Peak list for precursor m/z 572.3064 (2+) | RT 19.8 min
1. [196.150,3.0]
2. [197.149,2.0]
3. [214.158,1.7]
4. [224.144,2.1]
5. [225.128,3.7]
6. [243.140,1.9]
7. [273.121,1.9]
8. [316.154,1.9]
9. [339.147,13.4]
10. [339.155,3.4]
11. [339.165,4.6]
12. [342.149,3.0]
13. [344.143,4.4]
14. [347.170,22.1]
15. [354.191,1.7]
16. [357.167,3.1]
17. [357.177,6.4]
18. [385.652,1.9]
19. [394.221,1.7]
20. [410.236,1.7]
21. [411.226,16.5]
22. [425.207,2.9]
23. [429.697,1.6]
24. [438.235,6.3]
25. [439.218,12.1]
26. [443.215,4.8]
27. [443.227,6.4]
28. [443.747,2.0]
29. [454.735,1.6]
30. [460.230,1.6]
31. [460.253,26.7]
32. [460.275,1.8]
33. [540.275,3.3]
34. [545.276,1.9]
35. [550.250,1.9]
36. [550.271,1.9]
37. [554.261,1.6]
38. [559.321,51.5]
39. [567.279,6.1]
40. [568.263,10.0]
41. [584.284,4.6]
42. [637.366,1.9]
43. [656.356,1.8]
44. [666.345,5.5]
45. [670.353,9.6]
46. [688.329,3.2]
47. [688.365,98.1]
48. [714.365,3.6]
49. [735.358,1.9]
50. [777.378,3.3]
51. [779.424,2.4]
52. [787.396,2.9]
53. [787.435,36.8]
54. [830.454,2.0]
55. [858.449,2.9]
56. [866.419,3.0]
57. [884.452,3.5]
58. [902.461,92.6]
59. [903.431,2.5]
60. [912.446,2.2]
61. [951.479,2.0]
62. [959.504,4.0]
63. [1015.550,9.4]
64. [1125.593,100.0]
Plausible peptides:
1. QIDVEVIGDR, almost certain
Modifications: none; Calculated monoisotopic mass: 1142.5932 Da; Precursor error: +4.5 ppm; Share of listed intensity explained: 65%; Cleavages seen: 7 of 9
What each peak is: 214.16 a2 | 273.12 y2-NH3 | 339.17 b3-H2O | 347.17 y3 | 357.18 b3 | 394.22 y7 2+ | 438.24 b4-H2O | 439.22 b4-NH3 | 443.22 internal-DVEV | 443.23 y4-NH3 | 460.25 y4 | 559.32 y5 | 567.28 b5-H2O | 568.26 b5-NH3 | 666.35 b6-H2O | 670.35 y6-H2O | 688.37 y6 | 787.44 y7 | 884.45 y8-H2O | 902.46 y8 | 951.48 b9-H2O | 1015.55 y9

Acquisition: The protease used was trypsin. Spectra from timsTOF Pro.